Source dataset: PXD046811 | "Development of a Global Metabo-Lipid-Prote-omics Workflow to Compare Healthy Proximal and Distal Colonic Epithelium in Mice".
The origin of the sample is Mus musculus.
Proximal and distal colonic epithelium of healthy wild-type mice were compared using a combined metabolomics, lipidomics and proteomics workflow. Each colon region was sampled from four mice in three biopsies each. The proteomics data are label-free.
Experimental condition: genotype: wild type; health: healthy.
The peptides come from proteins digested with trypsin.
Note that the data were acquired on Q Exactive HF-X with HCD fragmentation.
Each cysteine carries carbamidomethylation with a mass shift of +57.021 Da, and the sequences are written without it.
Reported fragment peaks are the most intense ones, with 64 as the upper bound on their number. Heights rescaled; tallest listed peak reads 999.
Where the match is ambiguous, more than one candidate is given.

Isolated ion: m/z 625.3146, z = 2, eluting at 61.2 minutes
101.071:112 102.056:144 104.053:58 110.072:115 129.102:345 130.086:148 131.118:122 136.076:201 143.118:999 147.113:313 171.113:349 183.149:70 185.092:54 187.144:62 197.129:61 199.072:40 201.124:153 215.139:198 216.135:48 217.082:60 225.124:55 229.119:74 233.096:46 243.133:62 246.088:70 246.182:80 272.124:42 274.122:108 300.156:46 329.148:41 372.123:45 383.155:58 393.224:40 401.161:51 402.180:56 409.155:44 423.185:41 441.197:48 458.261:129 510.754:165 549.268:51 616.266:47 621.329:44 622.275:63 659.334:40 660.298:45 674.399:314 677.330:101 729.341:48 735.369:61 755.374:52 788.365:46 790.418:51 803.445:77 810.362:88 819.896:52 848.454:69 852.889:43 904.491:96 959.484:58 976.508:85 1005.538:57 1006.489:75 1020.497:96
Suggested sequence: LCQLNYPDVK - confident, 99%
PTMs: only the fixed ones
Calculated mass: 1248.6173 Da
Precursor error: -2.1 ppm
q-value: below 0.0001
Source protein: NAD-capped RNA hydrolase NUDT12 (Nudt12, Q9DCN1)
Organism: Mus musculus
Neutral mass: 1248.615 Da
Order not fixed by the main ion series: L1-C2, P7-D8
Annotated peaks: immonium Q = 101.071, y(1)-H2O = 129.102, y(1)-NH3 = 130.086, immonium Y = 136.076, y(1) = 147.113, y(2) = 246.182, b(2) = 274.122, b(3) = 402.180, y(4) = 458.261, y(5) = 621.329, y(6) = 735.369, y(7) = 848.454, y(8)-NH3 = 959.484, y(8) = 976.508